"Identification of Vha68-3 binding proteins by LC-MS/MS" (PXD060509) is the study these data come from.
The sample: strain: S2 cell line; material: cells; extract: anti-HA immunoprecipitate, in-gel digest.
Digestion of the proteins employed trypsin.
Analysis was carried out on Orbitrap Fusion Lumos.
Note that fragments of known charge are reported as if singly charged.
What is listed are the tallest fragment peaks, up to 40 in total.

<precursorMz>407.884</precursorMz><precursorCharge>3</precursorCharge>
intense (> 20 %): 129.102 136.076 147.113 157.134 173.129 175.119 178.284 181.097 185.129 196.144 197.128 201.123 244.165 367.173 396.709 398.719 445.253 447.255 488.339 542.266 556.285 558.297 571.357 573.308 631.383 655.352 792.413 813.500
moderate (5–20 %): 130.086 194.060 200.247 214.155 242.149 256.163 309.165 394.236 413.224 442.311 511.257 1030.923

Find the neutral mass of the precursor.
Neutral mass: 1220.630 Da; formula: (m/z − 1.00728) × 3.

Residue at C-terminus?
R, arginine.

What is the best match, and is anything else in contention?
TVTQHLETHR [very high]

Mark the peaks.
173.129 is a2; 175.119 is y1; 201.123 is b2; 367.173 is TQH internal; 396.709 is y6++; 413.224 is y3; 511.257 is y8++; 542.266 is y4; 655.352 is y5; 792.413 is y6

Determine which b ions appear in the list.
b2.

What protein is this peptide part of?
DREAM (Strica, Q7KHK9), residues 160 to 169.

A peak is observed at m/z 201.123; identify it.
The identity of the m/z 201.123 peak is b2: the first 2 residues (TV), charge 1+.

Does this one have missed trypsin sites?
No missed sites.